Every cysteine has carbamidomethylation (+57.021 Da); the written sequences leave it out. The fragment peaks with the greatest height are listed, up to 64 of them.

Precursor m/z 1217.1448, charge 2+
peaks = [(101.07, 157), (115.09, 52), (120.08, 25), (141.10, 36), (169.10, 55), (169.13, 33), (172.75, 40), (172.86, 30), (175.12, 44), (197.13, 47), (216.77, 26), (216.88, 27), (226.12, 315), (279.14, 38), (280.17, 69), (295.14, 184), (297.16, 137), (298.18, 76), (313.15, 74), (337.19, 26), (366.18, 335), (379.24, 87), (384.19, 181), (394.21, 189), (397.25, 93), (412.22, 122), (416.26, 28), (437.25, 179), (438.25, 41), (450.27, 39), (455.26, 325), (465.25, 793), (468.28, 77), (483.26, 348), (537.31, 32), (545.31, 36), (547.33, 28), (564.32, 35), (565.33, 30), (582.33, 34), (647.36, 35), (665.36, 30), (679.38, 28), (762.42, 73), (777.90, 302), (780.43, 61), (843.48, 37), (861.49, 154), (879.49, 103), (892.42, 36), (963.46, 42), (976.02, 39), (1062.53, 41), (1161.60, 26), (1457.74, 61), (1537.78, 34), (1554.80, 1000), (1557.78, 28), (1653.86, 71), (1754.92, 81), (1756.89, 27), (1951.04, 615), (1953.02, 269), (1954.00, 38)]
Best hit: APQSVPVTVPPAQVVASMEEQLR
Reliability: high
Not ruled out: none close
Molecular formula: C106H177N29O34S; Calculated monoisotopic mass: 2432.2733 Da; Precursor error: +0.7 ppm; Backbone bonds with an ion: 15 of 22; Protein: SHC-transforming protein 1 (SHC1, A0A1D5NYP8); Position in protein: 505-527
Matched peaks: 175.12 is y1, 416.26 is y3, 545.31 is y4, 892.42 is y7, 963.46 is y8, 1062.53 is y9, 1161.60 is y10, 1457.74 is y13, 1554.80 is y14, 777.90 is y14++, 1653.86 is y15, 1754.92 is y16, 1951.04 is y18, 976.02 is y18++, 169.10 is b2, 297.16 is b3, 384.19 is b4, 483.26 is b5, 679.38 is b7, 780.43 is b8, 879.49 is b9, 1537.78 is y14-NH3, 279.14 is b3-H2O, 366.18 is b4-H2O, 465.25 is b5-H2O, 762.42 is b8-H2O, 861.49 is b9-H2O, 141.10 is a2, 455.26 is a5, 169.13 is int. VP-CO, 197.13 is int. VP, 226.12 is int. PQ, 280.17 is int. PVT-H2O, 295.14 is int. PQS-H2O, 298.18 is int. PVT, 313.15 is int. PQS, 394.21 is int. PPAQ, 397.25 is int. VPVT, 412.22 is int. PQSV, 101.07 is imm. Q

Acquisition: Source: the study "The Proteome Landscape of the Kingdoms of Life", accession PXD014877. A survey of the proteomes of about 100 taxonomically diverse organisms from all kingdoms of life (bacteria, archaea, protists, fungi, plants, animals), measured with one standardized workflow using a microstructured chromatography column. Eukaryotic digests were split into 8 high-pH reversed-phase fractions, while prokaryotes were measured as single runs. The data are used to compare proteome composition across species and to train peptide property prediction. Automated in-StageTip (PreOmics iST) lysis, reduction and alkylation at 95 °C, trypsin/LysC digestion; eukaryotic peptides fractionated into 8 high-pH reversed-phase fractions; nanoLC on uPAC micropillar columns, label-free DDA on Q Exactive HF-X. Conditions of this sample: organism: Gallus gallus; fraction: high-pH fraction 7. Proteins were subjected to digestion with trypsin. Ion dissociation was performed by HCD.